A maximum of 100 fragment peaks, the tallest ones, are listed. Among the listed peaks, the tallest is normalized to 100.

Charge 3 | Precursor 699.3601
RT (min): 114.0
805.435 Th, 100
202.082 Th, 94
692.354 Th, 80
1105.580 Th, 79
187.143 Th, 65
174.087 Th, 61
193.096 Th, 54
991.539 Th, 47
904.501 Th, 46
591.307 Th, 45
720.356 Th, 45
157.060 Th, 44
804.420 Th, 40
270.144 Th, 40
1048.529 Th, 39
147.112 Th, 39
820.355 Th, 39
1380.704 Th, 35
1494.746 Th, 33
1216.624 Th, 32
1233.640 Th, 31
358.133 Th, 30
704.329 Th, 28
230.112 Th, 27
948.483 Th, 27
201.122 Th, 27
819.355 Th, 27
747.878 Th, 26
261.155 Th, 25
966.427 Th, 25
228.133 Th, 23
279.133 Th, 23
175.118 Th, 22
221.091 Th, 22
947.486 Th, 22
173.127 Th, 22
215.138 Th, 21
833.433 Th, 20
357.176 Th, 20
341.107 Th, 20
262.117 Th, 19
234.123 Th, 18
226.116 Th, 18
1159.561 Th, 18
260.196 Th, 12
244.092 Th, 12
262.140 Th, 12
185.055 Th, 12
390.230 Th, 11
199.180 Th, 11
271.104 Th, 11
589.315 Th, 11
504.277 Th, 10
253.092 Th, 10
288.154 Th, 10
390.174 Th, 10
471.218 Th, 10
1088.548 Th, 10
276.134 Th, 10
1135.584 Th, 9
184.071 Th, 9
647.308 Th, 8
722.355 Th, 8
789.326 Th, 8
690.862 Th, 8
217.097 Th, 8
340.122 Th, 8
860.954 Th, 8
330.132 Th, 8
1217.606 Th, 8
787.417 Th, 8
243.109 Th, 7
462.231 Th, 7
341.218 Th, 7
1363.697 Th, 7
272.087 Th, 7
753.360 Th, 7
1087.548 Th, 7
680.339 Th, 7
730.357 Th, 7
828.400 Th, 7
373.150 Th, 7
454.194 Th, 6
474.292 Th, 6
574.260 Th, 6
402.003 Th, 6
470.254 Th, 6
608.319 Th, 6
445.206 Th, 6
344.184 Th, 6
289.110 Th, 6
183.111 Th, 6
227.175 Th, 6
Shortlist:
  NSSSLLNFQNSVLTSNKDK [firm]
Mods: none
Elemental formula: C88H146N26O33
Monoisotopic mass: 2095.0546 Da
Error: +1.9 ppm
Intensity explained: 63%
Cleavages seen: 17 of 18
Observed mass: 2095.058 Da
Residues the ladder does not order: N1-S2
Assignments: 147.112 [y1], 173.127 [internal-SL-CO], 174.087 [a2], 183.111 [internal-SL-H2O], 184.071 [b2-H2O], 185.055 [b2-NH3], 187.143 [internal-LT-CO], 199.180 [internal-LL-CO], 201.122 [internal-SL], 202.082 [b2], 215.138 [internal-LT], 227.175 [internal-LL], 228.133 [internal-LN], 234.123 [internal-NF-CO], 243.109 [internal-QN], 262.117 [internal-NF], 262.140 [y2], 270.144 [internal-SSL-H2O], 271.104 [b3-H2O], 272.087 [b3-NH3], 276.134 [internal-FQ], 288.154 [internal-SSL], 289.110 [b3], 341.218 [internal-LLN], 358.133 [b4-H2O], 390.174 [internal-NFQ], 390.230 [y3], 471.218 [b5-H2O], 504.277 [y4], 591.307 [y5], 608.319 [y11-H2O++], 690.862 [y12++], 692.354 [y6], 747.878 [y13++], 804.420 [y14++], 805.435 [y7], 860.954 [y15++], 904.501 [y8], 991.539 [y9], 1048.529 [precursor++], 1088.548 [y10-NH3], 1105.580 [y10], 1216.624 [y11-NH3], 1233.640 [y11], 1380.704 [y12], 1494.746 [y13]

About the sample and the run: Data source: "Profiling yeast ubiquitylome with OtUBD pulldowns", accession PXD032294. The biological material was derived from Saccharomyces cerevisiae. Experimental condition: material: whole cell lysate, affinity pulldown eluate; medium: YPD; time: mid-exponential phase. Proteolysis: trypsin. These spectra were measured on Q Exactive.